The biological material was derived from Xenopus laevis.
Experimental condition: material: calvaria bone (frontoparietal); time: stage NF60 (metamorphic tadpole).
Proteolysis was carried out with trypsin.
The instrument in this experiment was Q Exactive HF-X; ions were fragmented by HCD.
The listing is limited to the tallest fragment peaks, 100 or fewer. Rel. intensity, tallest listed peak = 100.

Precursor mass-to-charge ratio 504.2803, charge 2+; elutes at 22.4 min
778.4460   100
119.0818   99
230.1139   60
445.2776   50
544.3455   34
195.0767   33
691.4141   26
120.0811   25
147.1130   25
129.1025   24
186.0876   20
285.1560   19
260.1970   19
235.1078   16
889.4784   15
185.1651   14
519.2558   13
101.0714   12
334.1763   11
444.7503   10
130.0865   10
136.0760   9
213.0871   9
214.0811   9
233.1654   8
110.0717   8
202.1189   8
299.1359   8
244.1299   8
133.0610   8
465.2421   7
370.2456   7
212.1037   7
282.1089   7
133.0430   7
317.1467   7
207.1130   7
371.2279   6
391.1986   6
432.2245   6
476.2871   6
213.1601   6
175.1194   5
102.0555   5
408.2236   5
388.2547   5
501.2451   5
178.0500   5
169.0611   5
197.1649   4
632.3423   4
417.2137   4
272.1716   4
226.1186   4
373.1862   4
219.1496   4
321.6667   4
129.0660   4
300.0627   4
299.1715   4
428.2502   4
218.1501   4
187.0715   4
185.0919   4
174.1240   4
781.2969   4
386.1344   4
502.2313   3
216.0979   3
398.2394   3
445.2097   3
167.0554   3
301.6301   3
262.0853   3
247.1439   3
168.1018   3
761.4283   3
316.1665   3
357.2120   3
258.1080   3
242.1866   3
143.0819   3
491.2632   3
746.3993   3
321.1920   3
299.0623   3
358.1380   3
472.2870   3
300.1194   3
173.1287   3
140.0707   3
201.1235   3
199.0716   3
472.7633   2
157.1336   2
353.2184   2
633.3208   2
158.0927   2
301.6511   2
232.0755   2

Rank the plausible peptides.
1. TQSFVGQIK (very high)

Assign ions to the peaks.
147.1130 y1+, 260.1970 y2+, 388.2547 y3+, 445.2776 y4+, 544.3455 y5+, 691.4141 y6+, 778.4460 y7+, 230.1139 b2+, 317.1467 b3+, 129.1025 y1-H2O+, 130.0865 y1-NH3+, 242.1866 y2-H2O+, 370.2456 y3-H2O+, 371.2279 y3-NH3+, 428.2502 y4-NH3+, 889.4784 y8-NH3+, 444.7503 y8-H2O++, 212.1037 b2-H2O+, 213.0871 b2-NH3+, 299.1359 b3-H2O+, 300.1194 b3-NH3+, 202.1189 a2+, 158.0927 int. GQ-CO, 186.0876 int. GQ, 207.1130 int. SF-CO, 216.0979 int. QS, 219.1496 int. FV-CO, 235.1078 int. SF, 247.1439 int. FV, 285.1560 int. VGQ, 299.1715 int. GQI, 316.1665 int. SFV-H2O, 334.1763 int. SFV, 391.1986 int. SFVG, 398.2394 int. VGQI, 432.2245 int. FVGQ, 101.0714 immonium Q, 120.0811 immonium F

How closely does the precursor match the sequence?
Since the calculated m/z is 504.2796, the error works out to +1.3 ppm.

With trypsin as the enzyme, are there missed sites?
The peptide contains none.

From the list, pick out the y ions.
y1, y2, y3, y4, y5, y6 and y7.

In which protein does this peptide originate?
Pentraxin fusion protein (pxn1, P49263), residues 363 to 371 (other genes whose proteins hold it: 3).